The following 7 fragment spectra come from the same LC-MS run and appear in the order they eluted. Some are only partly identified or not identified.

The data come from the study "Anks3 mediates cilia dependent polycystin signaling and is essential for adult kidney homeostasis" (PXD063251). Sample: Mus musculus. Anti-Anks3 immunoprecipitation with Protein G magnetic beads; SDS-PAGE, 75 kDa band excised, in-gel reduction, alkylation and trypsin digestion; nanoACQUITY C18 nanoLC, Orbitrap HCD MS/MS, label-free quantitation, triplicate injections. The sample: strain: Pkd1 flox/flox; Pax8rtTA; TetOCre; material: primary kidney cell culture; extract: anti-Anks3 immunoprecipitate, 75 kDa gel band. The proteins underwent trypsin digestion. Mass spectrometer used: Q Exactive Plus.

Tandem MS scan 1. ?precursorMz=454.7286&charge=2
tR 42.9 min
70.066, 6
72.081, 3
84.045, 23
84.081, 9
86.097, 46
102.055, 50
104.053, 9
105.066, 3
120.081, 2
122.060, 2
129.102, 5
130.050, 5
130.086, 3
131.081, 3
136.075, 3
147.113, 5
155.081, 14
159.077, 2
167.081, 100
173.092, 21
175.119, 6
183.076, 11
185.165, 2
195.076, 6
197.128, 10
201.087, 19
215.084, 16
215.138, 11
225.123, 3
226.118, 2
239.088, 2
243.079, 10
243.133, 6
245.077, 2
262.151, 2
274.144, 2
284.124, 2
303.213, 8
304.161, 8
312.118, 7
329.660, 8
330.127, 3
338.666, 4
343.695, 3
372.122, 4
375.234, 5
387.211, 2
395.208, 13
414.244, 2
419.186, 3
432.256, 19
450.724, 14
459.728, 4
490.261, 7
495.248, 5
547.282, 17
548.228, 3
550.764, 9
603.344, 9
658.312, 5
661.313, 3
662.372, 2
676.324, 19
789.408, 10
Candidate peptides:
1. ASM(ox)LDISR (prob. 0.90)
Bond coverage: 6 of 7
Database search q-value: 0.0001
From protein: Tyrosine-protein phosphatase non-receptor type 13 (Ptpn13, Q64512)
Taxon: Mus musculus
Precursor neutral mass: 907.443 Da
Fragment annotation: L/I immonium 86.097; M immonium 104.053; a2+ 131.081; b2+ 159.077; y1+ 175.119; y2+ 262.151; y3+ 375.234; y4+ 490.261; y5+ 603.344

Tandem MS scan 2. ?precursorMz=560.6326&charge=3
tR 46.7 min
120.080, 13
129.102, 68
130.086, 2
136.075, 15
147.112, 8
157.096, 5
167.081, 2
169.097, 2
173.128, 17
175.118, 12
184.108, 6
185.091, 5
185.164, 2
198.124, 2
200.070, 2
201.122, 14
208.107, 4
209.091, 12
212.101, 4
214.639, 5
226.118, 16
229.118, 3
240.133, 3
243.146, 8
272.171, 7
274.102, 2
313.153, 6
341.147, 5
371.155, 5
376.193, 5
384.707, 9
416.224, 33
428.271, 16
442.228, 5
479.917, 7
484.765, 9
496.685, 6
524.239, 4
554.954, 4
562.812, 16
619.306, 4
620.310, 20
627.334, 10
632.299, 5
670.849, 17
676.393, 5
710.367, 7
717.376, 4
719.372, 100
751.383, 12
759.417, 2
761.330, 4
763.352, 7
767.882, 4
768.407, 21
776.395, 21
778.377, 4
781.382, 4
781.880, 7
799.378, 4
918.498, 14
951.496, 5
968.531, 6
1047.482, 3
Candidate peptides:
1. KNPSEGVSLPAGDRPR (prob. 0.99)
Bond coverage: 10 of 15
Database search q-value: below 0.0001
From protein: RNA polymerase II-associated protein 3 (Rpap3, Q9D706)
Taxon: Mus musculus
Precursor neutral mass: 1678.876 Da
Fragment annotation: GV-CO internal 129.102; GV internal 157.096; PS-H2O internal 167.081; PA internal 169.097; SL-CO internal 173.128; y1+ 175.118; NP-CO internal 184.108; PS internal 185.091; SL internal 201.122; NP internal 212.101; y3++ 214.639; b2-NH3+ 226.118; b2+ 243.146; y2+ 272.171; SEG internal 274.102; PAGD internal 341.147; PSEG internal 371.155; y7-NH3++ 376.193; y7++ 384.707; y3+ 428.271; y14+++ 479.917; y9++ 484.765; prec-NH3+++ 554.954; y11++ 562.812; y12++ 627.334; y13++ 670.849; y14-H2O++ 710.367; y14++ 719.372; y7-NH3+ 751.383; y15-NH3++ 767.882; y7+ 768.407; y15++ 776.395; b8-H2O+ 781.382; y9-NH3+ 951.496; y9+ 968.531

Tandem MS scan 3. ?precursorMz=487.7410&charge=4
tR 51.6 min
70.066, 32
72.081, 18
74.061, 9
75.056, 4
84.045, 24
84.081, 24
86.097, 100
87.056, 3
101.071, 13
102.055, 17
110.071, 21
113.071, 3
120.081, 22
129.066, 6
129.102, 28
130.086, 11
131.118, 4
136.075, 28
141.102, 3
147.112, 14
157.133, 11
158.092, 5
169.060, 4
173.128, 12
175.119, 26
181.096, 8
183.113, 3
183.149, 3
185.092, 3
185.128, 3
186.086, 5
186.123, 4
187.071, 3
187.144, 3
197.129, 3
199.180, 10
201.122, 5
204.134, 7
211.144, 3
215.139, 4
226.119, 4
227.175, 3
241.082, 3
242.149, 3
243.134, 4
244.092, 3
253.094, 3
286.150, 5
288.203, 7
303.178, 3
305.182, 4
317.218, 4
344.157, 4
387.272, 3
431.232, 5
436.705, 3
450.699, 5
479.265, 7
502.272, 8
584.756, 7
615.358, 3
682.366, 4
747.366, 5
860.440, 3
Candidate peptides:
1. AGEEHAPAHAQSFLAQQR (prob. 0.90)
Bond coverage: 7 of 17
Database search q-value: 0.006
From protein: Protein Hook homolog 2 (Hook2, Q7TMK6)
Taxon: Mus musculus
Precursor neutral mass: 1946.935 Da
Fragment annotation: P immonium 70.066; E-H2O immonium 84.045; L/I immonium 86.097; a2+ 101.071; E immonium 102.055; H immonium 110.071; F immonium 120.081; b2+ 129.066; LA-CO internal 157.133; y1-NH3+ 158.092; GE-H2O internal 169.060; y1+ 175.119; LA internal 185.128; GE internal 187.071; y2-NH3+ 286.150; y2+ 303.178; y3+ 431.232; b9++ 450.699; y4+ 502.272; b12-H2O++ 584.756; y5+ 615.358

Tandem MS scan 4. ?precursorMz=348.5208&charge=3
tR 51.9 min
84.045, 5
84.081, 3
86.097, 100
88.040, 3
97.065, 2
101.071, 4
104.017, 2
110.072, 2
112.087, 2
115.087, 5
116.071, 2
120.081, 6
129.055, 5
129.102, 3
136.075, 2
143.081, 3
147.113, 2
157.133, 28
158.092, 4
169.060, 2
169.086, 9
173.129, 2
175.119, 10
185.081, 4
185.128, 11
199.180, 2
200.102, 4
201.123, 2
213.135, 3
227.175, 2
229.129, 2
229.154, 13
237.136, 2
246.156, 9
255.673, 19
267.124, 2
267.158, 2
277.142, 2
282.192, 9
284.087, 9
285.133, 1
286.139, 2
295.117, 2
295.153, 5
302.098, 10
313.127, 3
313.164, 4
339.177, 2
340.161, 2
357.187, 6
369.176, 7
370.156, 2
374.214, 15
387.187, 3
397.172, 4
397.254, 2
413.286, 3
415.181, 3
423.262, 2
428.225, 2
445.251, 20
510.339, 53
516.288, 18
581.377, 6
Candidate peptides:
1. EGDLLAAQAR (prob. 0.99)
Bond coverage: 7 of 9
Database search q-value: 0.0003
From protein: Prelamin-A/C (Lmna, P48678)
Taxon: Mus musculus
Precursor neutral mass: 1042.541 Da
Fragment annotation: E-H2O immonium 84.045; L/I immonium 86.097; D immonium 88.040; Q immonium 101.071; R-NH3 immonium 112.087; AA-CO internal 115.087; AA internal 143.081; LA-CO internal 157.133; y1-NH3+ 158.092; b2-H2O+ 169.060; y1+ 175.119; LA internal 185.128; LL-CO internal 199.180; AQ internal 200.102; LL internal 227.175; y2-NH3+ 229.129; y2+ 246.156; b3-H2O+ 284.087; GDL internal 286.139; b3+ 302.098; y3-NH3+ 357.187; y3+ 374.214; a4+ 387.187; b4-H2O+ 397.172; b4+ 415.181; y4-NH3+ 428.225; y4+ 445.251; y5+ 516.288

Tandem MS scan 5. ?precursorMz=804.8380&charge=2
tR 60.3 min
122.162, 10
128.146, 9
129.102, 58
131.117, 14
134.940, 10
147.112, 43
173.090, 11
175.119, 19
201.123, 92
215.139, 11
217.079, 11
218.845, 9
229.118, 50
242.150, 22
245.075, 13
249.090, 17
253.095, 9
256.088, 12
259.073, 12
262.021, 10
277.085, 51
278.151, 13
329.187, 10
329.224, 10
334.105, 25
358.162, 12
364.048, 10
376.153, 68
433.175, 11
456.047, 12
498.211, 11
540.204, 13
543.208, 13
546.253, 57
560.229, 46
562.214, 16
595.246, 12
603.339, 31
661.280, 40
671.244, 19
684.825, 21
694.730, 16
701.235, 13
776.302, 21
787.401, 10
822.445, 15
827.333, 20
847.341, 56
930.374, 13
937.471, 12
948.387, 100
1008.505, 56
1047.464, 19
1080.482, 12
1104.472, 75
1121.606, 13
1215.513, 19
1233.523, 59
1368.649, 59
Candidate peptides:
1. DIM(ox)EGVTADDHMMK (prob. 0.99)
Bond coverage: 11 of 13
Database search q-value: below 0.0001
Precursor neutral mass: 1607.661 Da
Fragment annotation: y1-H2O+ 129.102; y1+ 147.112; TA internal 173.090; a2+ 201.123; b2+ 229.118; M(ox)E-CO internal 249.090; M(ox)E-H2O internal 259.073; M(ox)E internal 277.085; y2+ 278.151; M(ox)EG internal 334.105; b3+ 376.153; M(ox)EGV internal 433.175; y4+ 546.253; b5+ 562.214; b6+ 661.280; y6+ 776.302; y7+ 847.341; b9-H2O+ 930.374; b9+ 948.387; y9+ 1047.464; y10+ 1104.472; y11-H2O+ 1215.513; y11+ 1233.523

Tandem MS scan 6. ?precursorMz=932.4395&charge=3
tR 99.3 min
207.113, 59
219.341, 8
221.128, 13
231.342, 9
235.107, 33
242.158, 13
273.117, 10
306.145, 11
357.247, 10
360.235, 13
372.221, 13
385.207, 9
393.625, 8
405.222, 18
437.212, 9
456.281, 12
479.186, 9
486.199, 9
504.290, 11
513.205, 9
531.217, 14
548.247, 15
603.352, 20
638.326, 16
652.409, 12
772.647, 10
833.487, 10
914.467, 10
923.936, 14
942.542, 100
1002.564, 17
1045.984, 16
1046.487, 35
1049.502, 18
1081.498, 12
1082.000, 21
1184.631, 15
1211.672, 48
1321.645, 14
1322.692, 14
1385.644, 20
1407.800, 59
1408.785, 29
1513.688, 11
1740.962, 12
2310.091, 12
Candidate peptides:
1. FTGTNIAPDEHVQPQLM(ox)FDYDGKR (prob. 0.90)
Bond coverage: 8 of 23
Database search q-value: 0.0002
From protein: Pre-mRNA-splicing factor SLU7 (Slu7, Q8BHJ9)
Taxon: Mus musculus
Precursor neutral mass: 2794.297 Da
Fragment annotation: a2+ 221.128; b3+ 306.145; y3+ 360.235; y5+ 638.326; y17++ 1045.984; b10+ 1046.487; y18-CH4SO++ 1049.502; y18++ 1081.498; y18++ isotope 1082.000; y11-CH4SO+ 1321.645; y11+ 1385.644; y12+ 1513.688

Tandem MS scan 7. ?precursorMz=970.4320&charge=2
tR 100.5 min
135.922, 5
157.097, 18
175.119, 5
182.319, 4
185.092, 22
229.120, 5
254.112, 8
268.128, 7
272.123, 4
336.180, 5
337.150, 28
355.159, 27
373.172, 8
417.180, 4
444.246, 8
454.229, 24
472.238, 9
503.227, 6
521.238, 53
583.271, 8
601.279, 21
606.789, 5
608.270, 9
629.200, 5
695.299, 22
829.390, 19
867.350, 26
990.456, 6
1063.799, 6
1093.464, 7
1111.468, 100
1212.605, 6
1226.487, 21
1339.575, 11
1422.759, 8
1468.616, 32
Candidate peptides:
1. RWEEHETFFETGDTR (prob. 0.60)
Precursor neutral mass: 1938.849 Da
Fragment annotation: y1+ 175.119; b3+ 472.238; b4-H2O+ 583.271; b4+ 601.279; y11+ 1339.575; y12+ 1468.616